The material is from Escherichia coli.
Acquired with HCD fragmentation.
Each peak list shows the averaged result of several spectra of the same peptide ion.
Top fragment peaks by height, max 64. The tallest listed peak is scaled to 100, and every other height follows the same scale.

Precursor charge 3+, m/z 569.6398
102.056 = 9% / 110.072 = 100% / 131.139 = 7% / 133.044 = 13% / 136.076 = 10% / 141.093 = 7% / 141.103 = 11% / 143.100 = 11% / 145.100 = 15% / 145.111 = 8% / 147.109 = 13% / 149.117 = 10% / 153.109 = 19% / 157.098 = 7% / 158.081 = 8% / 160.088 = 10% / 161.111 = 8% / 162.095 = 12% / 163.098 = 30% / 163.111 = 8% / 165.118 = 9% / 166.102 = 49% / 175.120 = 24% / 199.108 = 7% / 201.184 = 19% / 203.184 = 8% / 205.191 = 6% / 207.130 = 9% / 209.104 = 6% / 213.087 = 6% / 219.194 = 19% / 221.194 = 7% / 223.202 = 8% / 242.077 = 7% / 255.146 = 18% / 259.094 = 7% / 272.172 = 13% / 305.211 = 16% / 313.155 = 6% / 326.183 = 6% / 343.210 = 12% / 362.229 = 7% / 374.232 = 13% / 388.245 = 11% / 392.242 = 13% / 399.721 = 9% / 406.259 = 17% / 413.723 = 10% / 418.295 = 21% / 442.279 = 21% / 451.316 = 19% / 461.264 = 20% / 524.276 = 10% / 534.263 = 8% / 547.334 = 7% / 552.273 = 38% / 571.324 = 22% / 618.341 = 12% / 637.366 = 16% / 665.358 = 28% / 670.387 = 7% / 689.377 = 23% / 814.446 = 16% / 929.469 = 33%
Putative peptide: (+304.21)-SC(+57.02)LLN(+0.98)GSVEVAPR
Confidence in the match: high, 99%
Explained intensity: 34%; From protein: ATP phosphoribosyltransferase (hisG, P60757); Position in protein: 148-160
Annotation:
102.056 = 9% imm E / 110.072 = 100% ? / 131.139 = 7% ? / 133.044 = 13% imm C(cam) / 136.076 = 10% ? / 141.093 = 7% ? / 141.103 = 11% ? / 143.100 = 11% ? / 145.100 = 15% ? / 145.111 = 8% ? / 147.109 = 13% ? / 149.117 = 10% ? / 153.109 = 19% ? / 157.098 = 7% ? / 158.081 = 8% ? / 160.088 = 10% ? / 161.111 = 8% ? / 162.095 = 12% ? / 163.098 = 30% ? / 163.111 = 8% ? / 165.118 = 9% ? / 166.102 = 49% ? / 175.120 = 24% y1 / 199.108 = 7% ? / 201.184 = 19% ? / 203.184 = 8% ? / 205.191 = 6% ? / 207.130 = 9% ? / 209.104 = 6% ? / 213.087 = 6% ? / 219.194 = 19% ? / 221.194 = 7% ? / 223.202 = 8% ? / 242.077 = 7% ? / 255.146 = 18% y2-17 / 259.094 = 7% ? / 272.172 = 13% y2 / 305.211 = 16% whole tag / 313.155 = 6% ? / 326.183 = 6% y3-17 / 343.210 = 12% y3 / 362.229 = 7% ? / 374.232 = 13% ? / 388.245 = 11% ? / 392.242 = 13% b1 / 399.721 = 9% ? / 406.259 = 17% ? / 413.723 = 10% ? / 418.295 = 21% ? / 442.279 = 21% y4 / 451.316 = 19% ? / 461.264 = 20% ? / 524.276 = 10% a2 / 534.263 = 8% b2-18 / 547.334 = 7% ? / 552.273 = 38% b2 / 571.324 = 22% y5 / 618.341 = 12% ? / 637.366 = 16% a3 / 665.358 = 28% b3 / 670.387 = 7% y6 / 689.377 = 23% ? / 814.446 = 16% y8 / 929.469 = 33% y9